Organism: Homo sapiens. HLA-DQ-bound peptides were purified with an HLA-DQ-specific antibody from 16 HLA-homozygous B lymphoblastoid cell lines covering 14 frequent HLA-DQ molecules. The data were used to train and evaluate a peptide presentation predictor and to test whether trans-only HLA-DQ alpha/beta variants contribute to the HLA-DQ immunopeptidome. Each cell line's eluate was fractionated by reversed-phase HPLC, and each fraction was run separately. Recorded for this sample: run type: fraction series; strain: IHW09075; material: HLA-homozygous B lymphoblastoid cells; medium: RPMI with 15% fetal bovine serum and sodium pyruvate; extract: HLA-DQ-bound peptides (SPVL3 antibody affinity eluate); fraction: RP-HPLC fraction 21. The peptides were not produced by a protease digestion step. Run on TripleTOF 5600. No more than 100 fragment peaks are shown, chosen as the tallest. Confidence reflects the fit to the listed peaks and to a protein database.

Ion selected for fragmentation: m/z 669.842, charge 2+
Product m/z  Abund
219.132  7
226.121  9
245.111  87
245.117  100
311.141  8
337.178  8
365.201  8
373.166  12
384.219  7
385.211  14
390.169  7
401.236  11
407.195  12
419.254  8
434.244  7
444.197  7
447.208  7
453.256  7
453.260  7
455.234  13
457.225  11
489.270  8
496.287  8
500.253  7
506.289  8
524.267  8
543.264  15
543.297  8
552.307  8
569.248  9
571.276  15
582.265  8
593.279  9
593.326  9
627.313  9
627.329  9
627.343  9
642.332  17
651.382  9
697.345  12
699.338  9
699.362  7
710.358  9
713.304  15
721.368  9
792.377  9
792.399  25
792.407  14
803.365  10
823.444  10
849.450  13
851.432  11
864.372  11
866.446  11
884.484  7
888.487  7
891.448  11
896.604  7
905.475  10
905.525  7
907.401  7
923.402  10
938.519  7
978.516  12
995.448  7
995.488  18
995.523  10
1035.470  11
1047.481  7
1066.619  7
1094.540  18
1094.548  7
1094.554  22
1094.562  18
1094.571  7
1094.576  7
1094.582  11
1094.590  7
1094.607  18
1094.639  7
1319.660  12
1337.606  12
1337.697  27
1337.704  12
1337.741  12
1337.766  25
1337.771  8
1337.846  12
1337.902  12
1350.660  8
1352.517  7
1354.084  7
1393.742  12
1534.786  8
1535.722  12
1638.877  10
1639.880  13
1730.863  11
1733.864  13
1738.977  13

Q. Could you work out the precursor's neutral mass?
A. 1337.669 Da, calculated as (m/z − 1.00728) × 2.

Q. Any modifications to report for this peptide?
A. No modification to report.

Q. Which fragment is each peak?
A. 245.11 = y_2 +PE; 543.26 = y_5 +AQV; 697.35 = y_7 +GP; 385.21 = b_4; 571.28 = b_5 +W; 642.33 = b_6 +A; 699.34 = b_7 +G; 995.49 = b_10 +PAQ; 1094.56 = b_11 +V; 849.45 = b_9-H2O

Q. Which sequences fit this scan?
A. {"VVDAWAGPAQVPE": 0.99}

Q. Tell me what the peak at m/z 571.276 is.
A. Peak at m/z 571.276, assigned b_5: the first 5 residues (VVDAW), charge 1+.

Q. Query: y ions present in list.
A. y2, y5 and y7.

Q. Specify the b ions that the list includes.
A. b4, b5, b6, b7, b10 and b11.